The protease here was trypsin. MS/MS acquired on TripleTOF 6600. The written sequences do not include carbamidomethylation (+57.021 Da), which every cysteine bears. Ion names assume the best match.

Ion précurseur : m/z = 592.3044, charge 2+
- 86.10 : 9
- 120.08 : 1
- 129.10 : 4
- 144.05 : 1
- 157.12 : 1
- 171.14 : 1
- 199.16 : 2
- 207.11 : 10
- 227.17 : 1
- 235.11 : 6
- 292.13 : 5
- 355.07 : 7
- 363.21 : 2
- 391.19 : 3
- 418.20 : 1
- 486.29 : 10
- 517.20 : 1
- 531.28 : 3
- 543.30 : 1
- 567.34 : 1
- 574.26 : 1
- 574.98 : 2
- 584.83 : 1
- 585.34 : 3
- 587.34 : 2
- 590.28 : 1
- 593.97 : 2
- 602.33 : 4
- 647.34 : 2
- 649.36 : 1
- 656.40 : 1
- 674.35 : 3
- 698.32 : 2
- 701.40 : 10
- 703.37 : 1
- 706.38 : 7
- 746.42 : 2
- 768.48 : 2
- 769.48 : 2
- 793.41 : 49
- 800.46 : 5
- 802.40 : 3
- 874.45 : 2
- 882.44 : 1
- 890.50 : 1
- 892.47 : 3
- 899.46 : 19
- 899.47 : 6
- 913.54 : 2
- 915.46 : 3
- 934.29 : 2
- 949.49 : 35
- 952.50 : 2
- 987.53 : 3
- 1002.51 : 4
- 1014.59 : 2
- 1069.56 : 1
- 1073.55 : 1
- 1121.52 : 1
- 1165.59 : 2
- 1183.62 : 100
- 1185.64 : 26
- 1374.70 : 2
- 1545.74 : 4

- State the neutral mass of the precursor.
  First m/z − 1.00728, then × 2: 1182.594 Da.

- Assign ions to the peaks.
  486.29 = y4 | 649.36 = y5 | 706.38 = y6 | 793.41 = y7 | 892.47 = y8 | 949.49 = y9 | 235.11 = b2 | 292.13 = b3 | 391.19 = b4 | 698.32 = b7 | 129.10 = y1-H2O | 874.45 = y8-H2O | 207.11 = a2 | 363.21 = a4 | 86.10 = imm. L/I | 120.08 = imm. F

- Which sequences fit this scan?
    SFGVSGYPELK 99%

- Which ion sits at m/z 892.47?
  m/z 892.47 is identified as y8, representing the last 8 residues (VSGYPELK), charge 1+.